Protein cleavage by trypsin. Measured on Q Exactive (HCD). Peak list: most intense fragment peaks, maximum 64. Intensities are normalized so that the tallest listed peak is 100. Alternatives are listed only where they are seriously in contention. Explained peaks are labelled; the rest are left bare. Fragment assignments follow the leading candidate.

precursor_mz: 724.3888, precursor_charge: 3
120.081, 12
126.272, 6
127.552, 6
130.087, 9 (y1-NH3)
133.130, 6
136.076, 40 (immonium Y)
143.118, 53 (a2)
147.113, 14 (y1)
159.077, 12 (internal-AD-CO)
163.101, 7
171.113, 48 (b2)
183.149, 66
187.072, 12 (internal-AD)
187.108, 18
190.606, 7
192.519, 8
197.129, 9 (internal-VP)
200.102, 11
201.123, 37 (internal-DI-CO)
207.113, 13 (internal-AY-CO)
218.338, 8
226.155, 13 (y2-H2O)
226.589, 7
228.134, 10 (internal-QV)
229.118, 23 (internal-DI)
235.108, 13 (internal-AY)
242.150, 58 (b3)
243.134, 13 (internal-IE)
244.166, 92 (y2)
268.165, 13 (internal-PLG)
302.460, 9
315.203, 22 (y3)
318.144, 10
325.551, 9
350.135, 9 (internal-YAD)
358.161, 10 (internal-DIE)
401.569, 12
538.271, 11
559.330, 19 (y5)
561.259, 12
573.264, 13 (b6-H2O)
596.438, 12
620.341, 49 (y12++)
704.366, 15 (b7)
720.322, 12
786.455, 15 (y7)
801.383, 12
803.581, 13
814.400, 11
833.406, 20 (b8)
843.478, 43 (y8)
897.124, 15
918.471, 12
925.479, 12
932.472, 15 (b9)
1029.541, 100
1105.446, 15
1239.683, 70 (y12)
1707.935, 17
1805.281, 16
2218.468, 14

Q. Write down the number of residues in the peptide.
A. Number of residues: 21.

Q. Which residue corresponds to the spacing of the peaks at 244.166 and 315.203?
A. They sit 71.037 apart, and that matches alanine (A) (residue mass 71.037).

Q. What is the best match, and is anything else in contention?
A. GLAYADIEVPLGEGQVMLAPK [99%]

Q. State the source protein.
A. Protein-L-isoaspartate O-methyltransferase (THSYN_24300, A0A2K8UH88), residues 35 to 55.

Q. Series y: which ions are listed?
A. y1, y2, y3, y5, y7, y8 and y12.

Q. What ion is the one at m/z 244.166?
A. At m/z 244.166: y2, corresponding to the last 2 residues (PK), charge 1+.